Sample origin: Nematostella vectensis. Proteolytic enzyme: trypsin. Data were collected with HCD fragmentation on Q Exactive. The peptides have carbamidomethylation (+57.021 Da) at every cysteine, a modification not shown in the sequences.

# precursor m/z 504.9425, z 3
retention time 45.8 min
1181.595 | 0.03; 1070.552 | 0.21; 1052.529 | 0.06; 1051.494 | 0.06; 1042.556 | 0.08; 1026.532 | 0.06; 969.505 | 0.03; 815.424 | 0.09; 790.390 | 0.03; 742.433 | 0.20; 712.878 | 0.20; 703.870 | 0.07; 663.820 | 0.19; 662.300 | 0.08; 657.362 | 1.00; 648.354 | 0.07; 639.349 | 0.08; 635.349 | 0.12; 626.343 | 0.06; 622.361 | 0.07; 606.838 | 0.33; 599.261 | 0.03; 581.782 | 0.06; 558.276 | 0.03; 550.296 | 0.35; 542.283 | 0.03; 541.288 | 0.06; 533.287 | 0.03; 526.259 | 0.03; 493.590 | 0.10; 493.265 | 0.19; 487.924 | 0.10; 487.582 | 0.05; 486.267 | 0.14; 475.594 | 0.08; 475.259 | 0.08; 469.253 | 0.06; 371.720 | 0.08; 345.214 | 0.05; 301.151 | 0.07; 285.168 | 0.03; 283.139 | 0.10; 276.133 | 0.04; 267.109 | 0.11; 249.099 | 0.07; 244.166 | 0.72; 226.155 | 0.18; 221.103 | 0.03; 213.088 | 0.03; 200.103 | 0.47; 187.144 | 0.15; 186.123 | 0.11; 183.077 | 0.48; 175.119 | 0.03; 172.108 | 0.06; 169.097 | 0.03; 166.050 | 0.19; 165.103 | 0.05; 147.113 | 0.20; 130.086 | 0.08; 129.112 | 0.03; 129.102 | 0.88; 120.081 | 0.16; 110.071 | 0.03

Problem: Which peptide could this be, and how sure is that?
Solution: AQTIQRPGQSTTPK (confidence 99%)

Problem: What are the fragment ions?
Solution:
ion	m/z
y1 +K	147.113
y2 +P	244.166
y3 +T	345.214
y8	815.424
y9++ +R	486.267
y10++ +Q	550.296
y11++ +I	606.838
y12++ +T	657.362
b2 +AQ	200.103
b3 +T	301.151
y1-H2O	129.102
y1-NH3	130.086
y2-H2O	226.155
y10-H2O++	541.288
y12-H2O++	648.354
y13-NH3++	712.878
b2-NH3	183.077
b3-H2O	283.139
a2	172.108
internal QR	285.168
immonium R	129.112